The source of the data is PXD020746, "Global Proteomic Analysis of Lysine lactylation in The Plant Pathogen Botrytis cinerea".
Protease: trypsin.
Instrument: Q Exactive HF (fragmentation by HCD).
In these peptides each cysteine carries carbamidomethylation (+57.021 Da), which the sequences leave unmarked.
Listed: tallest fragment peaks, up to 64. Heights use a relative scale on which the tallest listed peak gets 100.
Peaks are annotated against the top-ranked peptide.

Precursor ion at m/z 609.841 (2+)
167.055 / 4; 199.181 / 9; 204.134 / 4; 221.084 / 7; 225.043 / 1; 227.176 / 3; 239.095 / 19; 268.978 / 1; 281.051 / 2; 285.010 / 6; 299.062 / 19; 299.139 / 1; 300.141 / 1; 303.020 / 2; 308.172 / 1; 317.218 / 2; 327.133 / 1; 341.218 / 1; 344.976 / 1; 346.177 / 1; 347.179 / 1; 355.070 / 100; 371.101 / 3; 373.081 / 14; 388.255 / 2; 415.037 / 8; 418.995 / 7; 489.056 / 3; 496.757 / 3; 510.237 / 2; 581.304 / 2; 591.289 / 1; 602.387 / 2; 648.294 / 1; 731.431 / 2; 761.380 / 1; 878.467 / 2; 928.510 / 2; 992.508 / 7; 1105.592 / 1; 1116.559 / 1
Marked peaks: {"204.134": "y2 +GK", "317.218": "y3 +L", "388.255": "y4 +A", "602.387": "y5 +K(+86.04)", "731.431": "y6 +E", "878.467": "y7 +M(+15.99)", "992.508": "y8 +N", "496.757": "y8++", "1105.592": "y9 +L", "227.176": "b2 +LL", "341.218": "b3 +N", "928.510": "y8-CH4SO", "199.181": "a2"}
Call: LLNM(+15.99)EK(+86.04)ALGK [0.40]